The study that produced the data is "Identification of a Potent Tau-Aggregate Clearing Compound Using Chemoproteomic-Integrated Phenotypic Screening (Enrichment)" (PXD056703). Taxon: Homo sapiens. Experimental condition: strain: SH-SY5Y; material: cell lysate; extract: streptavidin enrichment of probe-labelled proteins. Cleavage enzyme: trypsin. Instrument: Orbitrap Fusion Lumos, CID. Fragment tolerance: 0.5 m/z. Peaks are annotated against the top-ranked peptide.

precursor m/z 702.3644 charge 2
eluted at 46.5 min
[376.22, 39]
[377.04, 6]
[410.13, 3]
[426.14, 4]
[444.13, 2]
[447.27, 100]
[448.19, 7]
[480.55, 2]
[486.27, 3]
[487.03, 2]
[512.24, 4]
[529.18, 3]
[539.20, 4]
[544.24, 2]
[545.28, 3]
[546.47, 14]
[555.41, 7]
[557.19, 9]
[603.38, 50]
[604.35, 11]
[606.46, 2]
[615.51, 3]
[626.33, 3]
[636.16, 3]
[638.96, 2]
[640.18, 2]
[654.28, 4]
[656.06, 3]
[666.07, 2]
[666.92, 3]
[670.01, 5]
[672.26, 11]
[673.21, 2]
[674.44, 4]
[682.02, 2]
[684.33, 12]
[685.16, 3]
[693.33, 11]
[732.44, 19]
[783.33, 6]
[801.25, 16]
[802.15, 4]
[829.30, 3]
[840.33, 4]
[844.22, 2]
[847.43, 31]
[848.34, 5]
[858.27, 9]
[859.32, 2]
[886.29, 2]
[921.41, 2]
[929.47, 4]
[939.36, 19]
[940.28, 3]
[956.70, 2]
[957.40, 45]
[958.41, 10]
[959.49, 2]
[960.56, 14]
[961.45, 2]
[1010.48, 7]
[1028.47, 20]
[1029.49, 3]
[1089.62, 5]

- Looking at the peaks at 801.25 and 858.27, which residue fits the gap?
  The peaks are 57.02 apart, matching glycine (G) with residue mass 57.02.

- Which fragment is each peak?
  447.27 y2+ | 603.38 y4+ | 957.40 b10+ | 376.22 y1+ | 847.43 y6+ | 1028.47 b11+ | 939.36 b10-H2O+ | 732.44 y5+ | 801.25 b8+ | 960.56 y7+ | 546.47 y3+ | 693.33 precursor-H2O++ | 604.35 y4+ isotope | 672.26 b7+ | 958.41 b10+ isotope | 858.27 b9+ | 557.19 b6+ | 448.19 y2+ isotope | 1010.48 b11-H2O+ | 377.04 y1+ isotope | 783.33 b8-H2O+ | 848.34 y6+ isotope | 1089.62 y8+ | 539.20 b6-H2O+ | 654.28 b7-H2O+ | 426.14 b5-H2O+ | 802.15 b8+ isotope | 840.33 b9-H2O+ | 940.28 b10-H2O+ isotope | 1029.49 b11+ isotope | 666.92 y11++ | 545.28 y8++ | 961.45 y7+ isotope | 444.13 b5+ | 859.32 b9+ isotope | 673.21 b7+ isotope

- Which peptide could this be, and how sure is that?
  1. AGGEELDEGVAK[+229.1629], confident

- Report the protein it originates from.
  Leucine-rich repeat flightless-interacting protein 1 (LRRFIP1, Q32MZ4), residues 691 to 702.

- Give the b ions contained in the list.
  b5, b6, b7, b8, b9, b10 and b11.

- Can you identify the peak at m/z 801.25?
  It is b8+ at m/z 801.25: the first 8 residues (AGGEELDE), charge 1+.

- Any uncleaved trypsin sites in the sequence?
  No missed sites.